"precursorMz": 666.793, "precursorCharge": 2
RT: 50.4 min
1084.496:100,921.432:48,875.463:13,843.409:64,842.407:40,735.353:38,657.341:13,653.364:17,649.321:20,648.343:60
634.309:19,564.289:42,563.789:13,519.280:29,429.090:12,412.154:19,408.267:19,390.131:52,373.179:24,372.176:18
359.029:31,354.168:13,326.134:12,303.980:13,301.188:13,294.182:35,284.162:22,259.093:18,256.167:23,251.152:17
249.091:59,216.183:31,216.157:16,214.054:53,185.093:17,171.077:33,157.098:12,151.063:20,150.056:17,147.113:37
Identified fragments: 147.11 (y1) | 519.28 (y5) | 634.31 (y6) | 735.35 (y7) | 921.43 (y8) | 1084.50 (y9) | 249.09 (b2) | 412.15 (b3) | 185.09 (b2-CH4SO)
Top candidate: TM[+15.9949]YWTDSGLDK
Reliability: very strong, 99%
Other candidates: -
Modifications: oxidation on M2; Formula: C58H85N13O21S; Monoisotopic mass: 1331.5704 Da; Explained intensity: 32%; Bond coverage: 6 of 10; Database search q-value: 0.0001; Source protein: Nidogen-2 (NID2, A7E306); Organism: Bos taurus

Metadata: In terms of species, the sample is from Bos taurus. Sample details: material: testes parenchyma. Peptides were generated by digestion with trypsin. Precursors were fragmented using HCD; instrument: Q Exactive.